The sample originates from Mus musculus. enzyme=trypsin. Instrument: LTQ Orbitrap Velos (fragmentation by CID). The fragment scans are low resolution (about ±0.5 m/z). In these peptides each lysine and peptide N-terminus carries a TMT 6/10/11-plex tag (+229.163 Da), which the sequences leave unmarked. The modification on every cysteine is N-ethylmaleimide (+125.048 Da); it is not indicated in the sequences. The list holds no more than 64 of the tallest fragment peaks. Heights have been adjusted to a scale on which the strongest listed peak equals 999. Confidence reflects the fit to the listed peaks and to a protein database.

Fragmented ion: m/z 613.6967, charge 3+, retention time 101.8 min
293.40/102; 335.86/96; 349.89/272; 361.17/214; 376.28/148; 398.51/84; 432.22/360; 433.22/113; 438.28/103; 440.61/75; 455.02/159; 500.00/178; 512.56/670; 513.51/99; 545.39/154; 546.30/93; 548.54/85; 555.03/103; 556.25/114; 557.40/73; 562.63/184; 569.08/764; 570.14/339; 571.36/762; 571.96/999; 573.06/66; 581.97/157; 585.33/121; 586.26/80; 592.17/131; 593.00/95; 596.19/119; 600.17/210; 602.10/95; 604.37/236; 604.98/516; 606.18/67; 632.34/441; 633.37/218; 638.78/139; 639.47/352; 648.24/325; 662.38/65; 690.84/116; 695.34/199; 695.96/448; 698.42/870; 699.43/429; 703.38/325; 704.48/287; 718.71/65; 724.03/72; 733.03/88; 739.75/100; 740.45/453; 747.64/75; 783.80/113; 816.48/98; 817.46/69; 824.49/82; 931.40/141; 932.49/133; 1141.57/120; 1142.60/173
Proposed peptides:
1) AHFLPLDLASLASVR, probability 0.99
Modifications: only the fixed ones
Chemical formula: C82[13C]4H140N21[15N]O22
Share of listed intensity explained: 51%
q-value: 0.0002
Protein match: Polyprenol dehydrogenase (Dhrsx, Q8VBZ0)
Observed mass: 1838.068 Da
Order not fixed by the main ion series: A1-H2, P5-L6, S13-R15
Peaks accounted for: {"361.17": "y3", "432.22": "y4", "545.39": "y5", "632.34": "y6", "703.38": "y7", "816.48": "y8", "931.40": "y9", "1141.57": "y11", "571.36": "y11^2+", "438.28": "b2", "585.33": "b3", "293.40": "b3^2+", "698.42": "b4", "349.89": "b4^2+", "455.02": "b6^2+", "512.56": "b7^2+", "569.08": "b8^2+", "604.37": "b9^2+", "648.24": "b10^2+", "695.34": "b11-18^2+", "433.22": "y4 M+1", "633.37": "y6 M+1", "699.43": "b4 M+1"}